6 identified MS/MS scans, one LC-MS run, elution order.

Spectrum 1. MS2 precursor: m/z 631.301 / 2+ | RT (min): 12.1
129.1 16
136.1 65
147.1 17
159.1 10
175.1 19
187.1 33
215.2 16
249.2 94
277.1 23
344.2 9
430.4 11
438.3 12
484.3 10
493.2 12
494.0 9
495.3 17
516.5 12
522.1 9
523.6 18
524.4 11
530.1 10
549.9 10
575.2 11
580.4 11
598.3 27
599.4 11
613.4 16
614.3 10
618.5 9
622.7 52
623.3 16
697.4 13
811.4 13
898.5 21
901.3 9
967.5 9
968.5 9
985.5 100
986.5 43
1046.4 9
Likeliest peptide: YISSNVCGPHGK
Estimated probability: 99%
Also possible: none found
Peak assignments: {"y1-H2O+": 129.1, "y1+": 147.1, "y2-NH3+": 187.1, "a2+": 249.2, "b2+": 277.1, "y4+": 438.3, "y10++": 493.2, "y5+": 495.3, "y11++": 549.9, "y6+": 598.3, "y6+ iso1": 599.4, "precursor-H2O++": 622.7, "y7+": 697.4, "y8+": 811.4, "y9+": 898.5, "y10-H2O+": 967.5, "y10+": 985.5, "y10+ iso1": 986.5}

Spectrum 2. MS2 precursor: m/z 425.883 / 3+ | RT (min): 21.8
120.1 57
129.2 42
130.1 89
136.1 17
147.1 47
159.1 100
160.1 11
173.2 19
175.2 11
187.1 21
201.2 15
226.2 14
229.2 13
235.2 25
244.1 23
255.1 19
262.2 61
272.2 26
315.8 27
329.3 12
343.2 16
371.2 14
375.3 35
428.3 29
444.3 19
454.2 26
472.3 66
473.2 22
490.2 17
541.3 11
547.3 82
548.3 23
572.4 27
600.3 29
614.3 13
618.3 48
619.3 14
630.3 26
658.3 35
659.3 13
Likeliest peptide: DRVTWAGDLDK
Estimated probability: 99%
Also possible: none found
Peak assignments: {"y1-H2O+": 129.2, "y1-NH3+": 130.1, "y1+": 147.1, "W immonium": 159.1, "a2+ or y2-H2O+": 244.1, "b2-NH3+": 255.1, "y2+": 262.2, "b2+": 272.2, "a3+": 343.2, "b3+": 371.2, "y3+": 375.3, "a4+ or y8-H2O++": 444.3, "b4-H2O+": 454.2, "b4+": 472.3, "y4+": 490.2, "y5+": 547.3, "y5+ iso1": 548.3, "y6+": 618.3, "y6+ iso1": 619.3, "b5+": 658.3, "b5+ iso1": 659.3}

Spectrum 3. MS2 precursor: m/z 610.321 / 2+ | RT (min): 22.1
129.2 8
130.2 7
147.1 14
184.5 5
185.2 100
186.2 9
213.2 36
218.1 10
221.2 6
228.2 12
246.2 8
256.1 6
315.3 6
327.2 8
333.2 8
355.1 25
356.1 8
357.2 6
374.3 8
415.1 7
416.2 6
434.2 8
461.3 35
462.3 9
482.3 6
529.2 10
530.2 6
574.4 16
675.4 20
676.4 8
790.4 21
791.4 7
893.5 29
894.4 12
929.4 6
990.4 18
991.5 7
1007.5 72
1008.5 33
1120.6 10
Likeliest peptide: VLNCDTISQVK
Estimated probability: 99%
Also possible: none found
Peak assignments: {"y1-H2O+": 129.2, "y1+": 147.1, "a2+": 185.2, "b2+": 213.2, "y2-H2O+": 228.2, "y2+": 246.2, "b3+": 327.2, "y3+": 374.3, "y4+": 461.3, "y4+ iso1": 462.3, "y5+": 574.4, "y6+": 675.4, "y6+ iso1": 676.4, "y7+": 790.4, "y7+ iso1": 791.4, "y8+": 893.5, "y8+ iso1": 894.4, "y9-NH3+": 990.4, "y9-NH3+ iso1": 991.5, "y9+": 1007.5, "y9+ iso1": 1008.5, "y10+": 1120.6}

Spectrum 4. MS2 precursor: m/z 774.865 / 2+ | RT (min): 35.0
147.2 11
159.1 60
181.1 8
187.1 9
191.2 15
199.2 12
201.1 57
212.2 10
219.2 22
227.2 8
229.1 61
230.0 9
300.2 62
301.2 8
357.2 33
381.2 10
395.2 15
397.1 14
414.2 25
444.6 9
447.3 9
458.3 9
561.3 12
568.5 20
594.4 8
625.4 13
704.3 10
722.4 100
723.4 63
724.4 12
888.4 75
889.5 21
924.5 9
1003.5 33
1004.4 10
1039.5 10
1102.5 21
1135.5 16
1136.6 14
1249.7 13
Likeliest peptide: DLAFVDPDDCTPLK
Estimated probability: 99%
Also possible: none found
Peak assignments: {"y1+": 147.2, "a2+": 201.1, "b2-NH3+": 212.2, "b2+": 229.1, "b3+": 300.2, "y3+": 357.2, "b4+": 447.3, "y4+": 458.3, "y5+": 561.3, "y11++": 625.4, "y8+": 888.4, "y8+ iso1": 889.5, "y9+": 1003.5, "y9+ iso1": 1004.4, "y10+": 1102.5, "y11+": 1249.7}

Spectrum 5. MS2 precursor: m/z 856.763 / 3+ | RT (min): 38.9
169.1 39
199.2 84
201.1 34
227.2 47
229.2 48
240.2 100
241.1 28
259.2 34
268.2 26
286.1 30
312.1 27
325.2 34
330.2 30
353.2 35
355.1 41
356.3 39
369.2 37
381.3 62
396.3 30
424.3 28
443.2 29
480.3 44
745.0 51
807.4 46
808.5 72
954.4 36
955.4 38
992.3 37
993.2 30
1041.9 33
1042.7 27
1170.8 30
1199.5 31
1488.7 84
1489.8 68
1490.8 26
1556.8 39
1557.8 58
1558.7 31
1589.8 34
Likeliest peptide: IIEEAPAAIATPAVFEHMEQCAVK
Estimated probability: 85%
Also possible: LDGTVVAAFHPSFGVDFPNSQFSK selected as M+1 [5%]
More than one peptide fits the precursor and some of the fragments.
Peak assignments, taking the likeliest candidate: {"a2+": 199.2, "b2+": 227.2, "y2-NH3+": 229.2, "y6-H2O++": 330.2, "y13++": 745.0, "y7+": 808.5, "y13+": 1488.7, "y13+ iso1": 1489.8, "y14+": 1589.8}

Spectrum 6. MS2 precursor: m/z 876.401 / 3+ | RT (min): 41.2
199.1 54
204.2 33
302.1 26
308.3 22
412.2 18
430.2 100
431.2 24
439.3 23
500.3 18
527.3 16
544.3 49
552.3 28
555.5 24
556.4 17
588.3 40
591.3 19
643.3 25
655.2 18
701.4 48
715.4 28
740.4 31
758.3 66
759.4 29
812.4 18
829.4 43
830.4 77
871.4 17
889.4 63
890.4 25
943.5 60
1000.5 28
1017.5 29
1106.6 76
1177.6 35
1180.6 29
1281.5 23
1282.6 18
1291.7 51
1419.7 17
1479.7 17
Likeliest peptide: DTCPPLMLYNPTTYQMDVNPEGK
Estimated probability: 99%
Also possible: none found
Peak assignments: {"b2-H2O+": 199.1, "y2+": 204.2, "b3-H2O+": 302.1, "y4-H2O+": 412.2, "y4+": 430.2, "y4+ iso1": 431.2, "y5-NH3+": 527.3, "y5+": 544.3, "y6+": 643.3, "b13-H2O++": 715.4, "y13++": 740.4, "y7+ or b7+": 758.3, "b8+": 871.4, "y8+": 889.4, "y8+ iso1": 890.4, "y9-NH3+": 1000.5, "y9+": 1017.5, "y10+": 1180.6, "y11+": 1281.5, "y11+ iso1": 1282.6, "y13+": 1479.7}

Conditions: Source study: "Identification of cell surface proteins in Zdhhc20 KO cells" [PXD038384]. The sample was prepared from Mus musculus. Sample conditions: material: pancreatic cancer cells; genotype: wild type (parental); extract: cell surface biotinylation enrichment. Proteolytic enzyme: trypsin. Fragment spectra were generated by HCD and measured on Orbitrap Fusion Lumos. MS2 resolution: low (0.5 m/z tolerance).